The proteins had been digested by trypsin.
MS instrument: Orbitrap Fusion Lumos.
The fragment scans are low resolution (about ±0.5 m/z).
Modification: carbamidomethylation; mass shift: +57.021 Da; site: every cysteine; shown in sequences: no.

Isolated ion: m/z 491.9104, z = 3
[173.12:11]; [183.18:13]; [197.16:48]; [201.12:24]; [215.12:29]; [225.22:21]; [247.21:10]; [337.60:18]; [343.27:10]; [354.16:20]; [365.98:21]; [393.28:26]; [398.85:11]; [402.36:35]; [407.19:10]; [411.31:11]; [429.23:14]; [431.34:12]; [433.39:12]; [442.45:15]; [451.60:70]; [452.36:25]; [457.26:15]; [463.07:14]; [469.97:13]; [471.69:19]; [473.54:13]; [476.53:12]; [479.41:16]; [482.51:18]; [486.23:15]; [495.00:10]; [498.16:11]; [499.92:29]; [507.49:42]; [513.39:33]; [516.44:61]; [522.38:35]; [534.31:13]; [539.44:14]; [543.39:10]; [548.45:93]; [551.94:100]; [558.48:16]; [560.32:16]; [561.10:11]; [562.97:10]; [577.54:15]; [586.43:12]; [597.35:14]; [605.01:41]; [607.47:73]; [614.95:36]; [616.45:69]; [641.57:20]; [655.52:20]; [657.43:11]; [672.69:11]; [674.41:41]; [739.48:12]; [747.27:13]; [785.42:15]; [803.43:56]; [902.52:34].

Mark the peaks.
{"431.34": "y3+ +QKR", "560.32": "y4+ +E", "674.41": "y5+ +N", "803.43": "y6+ +E", "402.36": "y6++", "902.52": "y7+ +V", "451.60": "y7++", "516.44": "y8++ +E", "551.94": "y9++ +A", "616.45": "y10++ +E", "522.38": "b9++", "586.43": "b10++ +Q", "225.22": "b2-H2O+", "354.16": "b3-H2O+", "513.39": "b9-H2O++", "215.12": "a2+", "486.23": "precursor-H2O+++"}

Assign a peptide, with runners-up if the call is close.
ELEAEVENEQKR
ID confidence: near certain
Competing matches: -

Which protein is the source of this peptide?
Myosin-1B (LOC110075079, A0A6J0T6D9), residues 1827 to 1838; the same sequence is also encoded elsewhere (other genes: 2).